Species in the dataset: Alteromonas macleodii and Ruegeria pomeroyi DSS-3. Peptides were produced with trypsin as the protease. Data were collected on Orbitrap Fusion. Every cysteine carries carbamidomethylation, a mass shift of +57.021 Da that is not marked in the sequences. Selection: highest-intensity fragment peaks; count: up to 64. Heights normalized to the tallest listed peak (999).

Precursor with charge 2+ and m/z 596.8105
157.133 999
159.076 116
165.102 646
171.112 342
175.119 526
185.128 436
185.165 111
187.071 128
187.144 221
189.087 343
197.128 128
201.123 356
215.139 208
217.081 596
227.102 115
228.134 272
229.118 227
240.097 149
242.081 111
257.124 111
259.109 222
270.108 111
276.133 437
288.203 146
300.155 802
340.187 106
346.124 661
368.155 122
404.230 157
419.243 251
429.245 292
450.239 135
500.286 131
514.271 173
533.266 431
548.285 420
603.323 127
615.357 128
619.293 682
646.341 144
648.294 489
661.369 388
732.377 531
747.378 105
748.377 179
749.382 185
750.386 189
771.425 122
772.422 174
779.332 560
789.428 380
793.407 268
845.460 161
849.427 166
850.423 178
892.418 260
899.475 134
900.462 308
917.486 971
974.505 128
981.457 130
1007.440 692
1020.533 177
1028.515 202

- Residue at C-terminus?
  R, arginine.

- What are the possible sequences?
  - FQQQIEMLR	99%

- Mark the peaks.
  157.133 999 unknown
159.076 116 unknown
165.102 646 unknown
171.112 342 unknown
175.119 526 y1
185.128 436 unknown
185.165 111 unknown
187.071 128 unknown
187.144 221 unknown
189.087 343 unknown
197.128 128 unknown
201.123 356 unknown
215.139 208 unknown
217.081 596 unknown
227.102 115 unknown
228.134 272 unknown
229.118 227 unknown
240.097 149 unknown
242.081 111 unknown
257.124 111 unknown
259.109 222 b2-NH3
270.108 111 unknown
276.133 437 b2
288.203 146 y2
300.155 802 unknown
340.187 106 unknown
346.124 661 unknown
368.155 122 unknown
404.230 157 unknown
419.243 251 y3
429.245 292 unknown
450.239 135 y7-H2O++
500.286 131 unknown
514.271 173 y8-H2O++
533.266 431 unknown
548.285 420 y4
603.323 127 unknown
615.357 128 unknown
619.293 682 unknown
646.341 144 unknown
648.294 489 unknown
661.369 388 y5
732.377 531 unknown
747.378 105 unknown
748.377 179 unknown
749.382 185 unknown
750.386 189 unknown
771.425 122 unknown
772.422 174 unknown
779.332 560 unknown
789.428 380 y6
793.407 268 unknown
845.460 161 unknown
849.427 166 unknown
850.423 178 unknown
892.418 260 unknown
899.475 134 y7-H2O
900.462 308 y7-NH3
917.486 971 y7
974.505 128 unknown
981.457 130 unknown
1007.440 692 unknown
1020.533 177 unknown
1028.515 202 y8-NH3
Probable second peptide in the scan: SEEIIGSWNR (2+), giving b2 217.08, b3 346.12, y5 619.29, y6 732.38, y7 845.46, y8 974.51